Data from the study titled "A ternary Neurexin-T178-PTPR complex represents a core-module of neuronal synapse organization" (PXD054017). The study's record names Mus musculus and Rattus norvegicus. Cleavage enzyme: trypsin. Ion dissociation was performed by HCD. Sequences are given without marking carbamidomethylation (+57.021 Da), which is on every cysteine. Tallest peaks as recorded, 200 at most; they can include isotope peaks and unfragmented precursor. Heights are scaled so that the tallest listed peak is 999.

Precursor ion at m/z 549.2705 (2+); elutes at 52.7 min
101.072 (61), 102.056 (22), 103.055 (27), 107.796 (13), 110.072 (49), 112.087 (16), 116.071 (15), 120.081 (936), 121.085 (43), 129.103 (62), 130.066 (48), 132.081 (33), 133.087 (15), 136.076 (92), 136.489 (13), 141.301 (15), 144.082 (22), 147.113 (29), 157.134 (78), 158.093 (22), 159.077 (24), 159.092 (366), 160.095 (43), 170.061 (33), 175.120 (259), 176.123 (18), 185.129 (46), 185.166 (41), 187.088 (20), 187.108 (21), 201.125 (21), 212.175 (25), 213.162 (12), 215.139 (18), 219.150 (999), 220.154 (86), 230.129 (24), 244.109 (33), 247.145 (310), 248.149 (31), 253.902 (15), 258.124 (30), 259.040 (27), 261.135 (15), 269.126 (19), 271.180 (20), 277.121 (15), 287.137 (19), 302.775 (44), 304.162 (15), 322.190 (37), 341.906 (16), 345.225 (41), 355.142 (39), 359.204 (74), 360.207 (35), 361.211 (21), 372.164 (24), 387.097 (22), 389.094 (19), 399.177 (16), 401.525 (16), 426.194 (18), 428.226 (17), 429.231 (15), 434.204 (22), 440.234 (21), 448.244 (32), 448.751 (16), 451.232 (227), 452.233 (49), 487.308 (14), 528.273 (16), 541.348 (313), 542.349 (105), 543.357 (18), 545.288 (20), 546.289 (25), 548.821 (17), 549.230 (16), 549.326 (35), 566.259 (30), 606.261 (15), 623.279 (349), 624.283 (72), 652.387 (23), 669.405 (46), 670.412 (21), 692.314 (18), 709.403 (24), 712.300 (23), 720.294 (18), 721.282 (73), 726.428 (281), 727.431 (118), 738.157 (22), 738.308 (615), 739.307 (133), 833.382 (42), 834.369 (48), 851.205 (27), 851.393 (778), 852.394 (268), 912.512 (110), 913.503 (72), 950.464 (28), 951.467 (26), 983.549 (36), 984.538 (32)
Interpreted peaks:
- y1 +R, 175.120
- y2 +E, 304.162
- y3 +F, 451.232
- y4 +D, 566.259
- y5 +G, 623.279
- y6 +N(+0.98), 738.308
- y7 +L, 851.393
- y8 +V, 950.464
- b2 +FV, 247.145
- y1-NH3, 158.093
- y2-NH3, 287.137
- y3-NH3, 434.204
- y6-H2O, 720.294
- y6-NH3, 721.282
- y7-H2O, 833.382
- y7-NH3, 834.369
- a2, 219.150
- int VL-CO, 185.166
- int VL, 213.162
- int FE, 277.121
- imm(E), 102.056
- imm(R-NH3), 112.087
- imm(F), 120.081
- imm(F) iso1, 121.085
- y1 iso1, 176.123
- a2 iso1, 220.154
- b2 iso1, 248.149
- y3 iso1, 452.233
- y5 iso1, 624.283
- y6 iso1, 739.307
- y7 iso1, 852.394
- y8 iso1, 951.467
Possible identities:
- FVLN(+0.98)GDFER, 99%
Modifications: deamidation on N4
Calculated mass: 1096.5189 Da
Mass error: +6.8 ppm
Bond coverage: 8 of 8
Measured neutral mass: 1096.526 Da